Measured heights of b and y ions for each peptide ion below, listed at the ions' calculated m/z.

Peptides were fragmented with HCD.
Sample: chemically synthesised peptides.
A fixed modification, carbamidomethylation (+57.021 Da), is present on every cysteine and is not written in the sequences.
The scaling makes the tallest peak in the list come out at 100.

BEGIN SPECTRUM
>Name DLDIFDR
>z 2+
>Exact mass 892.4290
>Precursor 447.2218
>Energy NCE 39
mz	norm. int. [%]	annotation
175.119	100	y1
229.118	50	b2
290.146	15	y2
344.145	12	b3
437.214	48	y3
550.298	63	y4
604.298	2	b5
665.325	80	y5
778.409	1	y6
END SPECTRUM

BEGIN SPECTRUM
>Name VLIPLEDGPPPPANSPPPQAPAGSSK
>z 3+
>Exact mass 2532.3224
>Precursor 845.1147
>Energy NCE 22
mz	norm. int. [%]	annotation
147.113	1	y1
213.160	16	b2
234.145	1	y2
321.177	1	y3
326.244	11	b3
378.198	1	y4
421.722	2	y9²⁺
423.297	1	b4
470.248	7	y10²⁺
518.775	100	y11²⁺
536.381	1	b5
546.288	6	y6
562.291	9	y12²⁺
617.325	2	y7
619.312	2	y13²⁺
665.423	4	b6
703.357	2	y15²⁺
745.384	1	y8
751.884	4	y16²⁺
780.450	2	b7
800.410	4	y17²⁺
837.472	4	b8
842.437	6	y9
848.936	4	y18²⁺
877.447	3	y19²⁺
934.524	3	b9
934.961	1	y20²⁺
939.489	22	y10
999.482	1	y21²⁺
1031.577	2	b10
1036.542	30	y11
1104.550	13	y23²⁺
1123.574	4	y12
1128.630	2	b11
1161.092	1	y24²⁺
1237.617	2	y13
1296.720	2	b13
1308.654	1	y14
1405.707	1	y15
1410.763	2	b14
1497.795	12	b15
1502.760	1	y16
END SPECTRUM

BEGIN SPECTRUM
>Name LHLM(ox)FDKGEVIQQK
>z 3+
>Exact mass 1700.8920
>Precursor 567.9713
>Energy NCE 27
mz	norm. int. [%]	annotation
147.113	44	y1
251.150	76	b2
275.171	10	y2
364.234	16	b3
403.230	12	y3
465.274	7	y8²⁺
516.314	22	y4
544.266	20	b9²⁺
593.800	15	b10²⁺
596.322	6	y10²⁺
615.382	12	y5
650.342	11	b11²⁺
669.840	20	y11²⁺
714.371	17	b12²⁺
726.382	100	y12²⁺
773.365	9	b6
778.401	11	b13²⁺
794.911	21	y13²⁺
801.446	24	y7
901.460	7	b7
END SPECTRUM

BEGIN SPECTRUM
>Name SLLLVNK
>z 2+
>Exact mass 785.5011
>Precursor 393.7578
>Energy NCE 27
mz	norm. int. [%]	annotation
147.113	5	y1
201.123	45	b2
261.156	34	y2
293.700	3	y5²⁺
314.207	8	b3
350.242	1	y6²⁺
360.224	30	y3
427.292	1	b4
473.308	41	y4
586.392	100	y5
699.476	2	y6
END SPECTRUM

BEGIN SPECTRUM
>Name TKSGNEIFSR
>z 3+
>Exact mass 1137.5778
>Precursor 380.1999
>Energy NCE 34
mz	norm. int. [%]	annotation
175.119	40	y1
230.150	8	b2
262.151	19	y2
409.219	100	y3
488.246	8	b5
522.303	15	y4
617.289	14	b6
END SPECTRUM

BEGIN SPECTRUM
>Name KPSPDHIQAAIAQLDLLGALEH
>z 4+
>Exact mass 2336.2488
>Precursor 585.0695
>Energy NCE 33
mz	norm. int. [%]	annotation
156.077	58	y1
226.155	3	b2
285.119	21	y2
313.187	5	b3
320.177	5	y6²⁺
331.666	1	b6²⁺
349.186	1	b10³⁺
376.719	1	y7²⁺
386.880	1	b11³⁺
388.208	1	b7²⁺
398.203	11	y3
410.559	6	b12³⁺
452.238	8	b8²⁺
453.246	4	b13³⁺
469.241	10	y4
487.756	21	b9²⁺
490.940	1	b14³⁺
523.275	100	b10²⁺
525.267	2	b5
526.262	93	y5
529.283	1	b15³⁺
579.817	78	b11²⁺
615.336	67	b12²⁺
639.346	32	y6
662.326	3	b6
679.365	54	b13²⁺
735.907	8	b14²⁺
752.430	8	y7
775.410	3	b7
793.420	32	b15²⁺
849.962	4	b16²⁺
867.457	8	y8
903.468	2	b8
974.505	2	b9
980.541	3	y9
1045.542	5	b10
1158.627	5	b11
1229.664	4	b12
1357.722	1	b13
END SPECTRUM

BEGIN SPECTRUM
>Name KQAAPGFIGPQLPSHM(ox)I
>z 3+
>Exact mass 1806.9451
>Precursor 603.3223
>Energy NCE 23
mz	norm. int. [%]	annotation
110.071	1	imm H
132.102	1	y1
257.161	1	b2
277.158	1	b6²⁺
279.137	3	y2
300.644	15	y5²⁺
328.198	2	b3
350.692	11	b7²⁺
357.186	4	y6²⁺
399.235	20	b4
407.235	8	b8²⁺
416.196	4	y3
421.215	1	y7²⁺
435.745	14	b9²⁺
469.742	85	y8²⁺
484.272	2	b10²⁺
496.288	1	b5
498.253	61	y9²⁺
503.228	3	y4
548.301	23	b11²⁺
553.309	10	b6
554.795	14	y10²⁺
600.281	100	y5
604.843	30	b12²⁺
628.329	1	y11²⁺
700.378	54	b7
705.366	12	y13²⁺
713.365	18	y6
740.884	1	y14²⁺
765.415	1	b15²⁺
813.462	39	b8
838.932	1	b16²⁺
841.424	4	y7
870.483	33	b9
938.476	22	y8
995.498	20	y9
1095.595	4	b11
1108.582	1	y10
1208.679	2	b12
END SPECTRUM

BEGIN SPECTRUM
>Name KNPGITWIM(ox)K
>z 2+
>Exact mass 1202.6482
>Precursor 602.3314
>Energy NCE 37
mz	norm. int. [%]	annotation
147.113	30	y1
243.145	69	b2
294.148	100	y2
340.198	3	b3
407.232	47	y3
481.262	29	y8²⁺
510.303	13	b5
538.284	10	y9²⁺
593.312	38	y4
611.351	10	b6
694.359	51	y5
797.430	22	b7
807.443	11	y6
864.465	26	y7
910.515	8	b8
961.518	91	y8
1075.560	8	y9
END SPECTRUM

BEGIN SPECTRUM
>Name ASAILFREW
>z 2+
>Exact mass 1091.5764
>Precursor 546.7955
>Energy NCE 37
mz	norm. int. [%]	annotation
159.076	11	b2
205.097	2	y1
230.114	10	b3
334.140	1	y2
343.198	6	b4
375.700	1	y5²⁺
456.282	1	b5
490.241	11	y3
637.309	60	y4
750.393	100	y5
759.451	2	b7
863.477	29	y6
888.494	1	b8
934.515	19	y7
1021.547	6	y8
END SPECTRUM

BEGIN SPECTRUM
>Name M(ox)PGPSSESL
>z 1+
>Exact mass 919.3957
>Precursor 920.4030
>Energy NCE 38
mz	norm. int. [%]	annotation
132.102	14	y1
219.134	58	y2
245.095	100	b2
302.117	24	b3
348.177	11	y3
619.293	75	y6
676.315	30	y7
773.368	63	y8
END SPECTRUM

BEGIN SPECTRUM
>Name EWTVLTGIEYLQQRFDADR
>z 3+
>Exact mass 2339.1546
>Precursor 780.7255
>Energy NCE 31
mz	norm. int. [%]	annotation
175.119	14	y1
316.129	9	b2
361.183	15	y3
417.177	8	b3
516.245	3	b4
518.252	2	y8²⁺
656.326	9	y10²⁺
720.847	17	y11²⁺
777.389	12	y12²⁺
805.900	56	y13²⁺
856.424	99	y14²⁺
912.966	100	y15²⁺
962.500	31	y16²⁺
1013.024	61	y17²⁺
END SPECTRUM

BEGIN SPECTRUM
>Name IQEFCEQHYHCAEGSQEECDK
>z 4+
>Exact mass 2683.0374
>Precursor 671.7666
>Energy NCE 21
mz	norm. int. [%]	annotation
147.113	3	y1
242.150	31	b2
371.193	6	b3
422.170	6	y3
448.177	6	y7²⁺
535.219	11	b12³⁺
578.233	19	b13³⁺
597.240	8	b14³⁺
626.251	10	b15³⁺
626.577	6	y15³⁺
668.937	9	b16³⁺
680.256	20	y5
711.951	9	b17³⁺
771.958	13	y18³⁺
808.309	9	b19³⁺
808.314	9	y6
814.972	100	y19³⁺
857.658	28	y20³⁺
938.872	9	b15²⁺
939.362	8	y15²⁺
952.368	6	y8
END SPECTRUM